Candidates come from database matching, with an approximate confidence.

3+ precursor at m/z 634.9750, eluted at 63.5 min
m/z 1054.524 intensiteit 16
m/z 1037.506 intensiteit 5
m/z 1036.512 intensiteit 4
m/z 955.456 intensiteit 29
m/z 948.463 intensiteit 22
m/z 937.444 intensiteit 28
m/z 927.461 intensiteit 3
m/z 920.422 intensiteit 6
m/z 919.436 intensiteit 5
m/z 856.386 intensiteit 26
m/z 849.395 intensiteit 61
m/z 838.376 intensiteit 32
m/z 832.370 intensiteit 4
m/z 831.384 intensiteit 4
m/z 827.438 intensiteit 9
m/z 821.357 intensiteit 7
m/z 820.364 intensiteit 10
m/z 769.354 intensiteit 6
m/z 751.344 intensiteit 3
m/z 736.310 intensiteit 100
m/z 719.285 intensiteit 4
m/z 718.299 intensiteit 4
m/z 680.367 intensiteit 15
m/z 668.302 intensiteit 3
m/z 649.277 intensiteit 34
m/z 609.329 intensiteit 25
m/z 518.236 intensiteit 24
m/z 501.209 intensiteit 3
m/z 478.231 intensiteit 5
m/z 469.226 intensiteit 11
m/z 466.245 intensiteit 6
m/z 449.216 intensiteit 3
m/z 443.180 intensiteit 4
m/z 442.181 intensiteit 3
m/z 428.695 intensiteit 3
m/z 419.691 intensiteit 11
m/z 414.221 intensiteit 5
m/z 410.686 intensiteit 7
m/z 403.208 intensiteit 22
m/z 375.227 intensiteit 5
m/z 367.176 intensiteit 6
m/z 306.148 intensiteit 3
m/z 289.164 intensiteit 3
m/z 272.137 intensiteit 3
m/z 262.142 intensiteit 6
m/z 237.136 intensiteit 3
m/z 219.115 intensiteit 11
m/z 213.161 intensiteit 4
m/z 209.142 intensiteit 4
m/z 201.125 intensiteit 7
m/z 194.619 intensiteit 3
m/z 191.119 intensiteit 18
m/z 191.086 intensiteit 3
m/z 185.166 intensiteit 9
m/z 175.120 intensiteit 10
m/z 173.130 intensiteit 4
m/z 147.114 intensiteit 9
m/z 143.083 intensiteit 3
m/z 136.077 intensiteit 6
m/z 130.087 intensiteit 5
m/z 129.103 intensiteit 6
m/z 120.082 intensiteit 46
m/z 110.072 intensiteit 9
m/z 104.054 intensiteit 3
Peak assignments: immonium M at 104.054 | immonium H at 110.072 | IS-CO internal at 173.130 | y1 at 175.120 | VL-CO internal at 185.166 | IS internal at 201.125 | VL internal at 213.161 | y2-NH3 at 272.137 | y2 at 289.164 | y3 at 403.208 | b8-H2O++ at 419.691 | b8++ at 428.695 | b4-NH3 at 449.216 | b4 at 466.245 | b9-H2O++ at 469.226 | b9++ at 478.231 | y4-NH3 at 501.209 | y4 at 518.236 | y5 at 649.277 | b6 at 668.302 | y6-H2O at 718.299 | y6-NH3 at 719.285 | y6 at 736.310 | b7-H2O at 751.344 | b7 at 769.354 | y7-H2O at 831.384 | y7-NH3 at 832.370 | b8-H2O at 838.376 | y7 at 849.395 | b8 at 856.386 | a9 at 927.461 | b9-H2O at 937.444 | y8 at 948.463 | b9 at 955.456 | b10-H2O at 1036.512 | b10-NH3 at 1037.506 | b10 at 1054.524
Possible peptides:
1. QSHISDTSVVLSMDNNR: secure
PTMs: none
Formula: C76H127N25O30S
Matched intensity: 70%
Protein match: Keratin, type II cytoskeletal 3 (KRT3, P12035)
Residues: 347-363
Protein's organism: Homo sapiens
Measured neutral mass: 1901.903 Da
Order not fixed by the main ion series: Q1-I4, S5-D6

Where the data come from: Taxonomy: Homo sapiens. Fragmentation: HCD.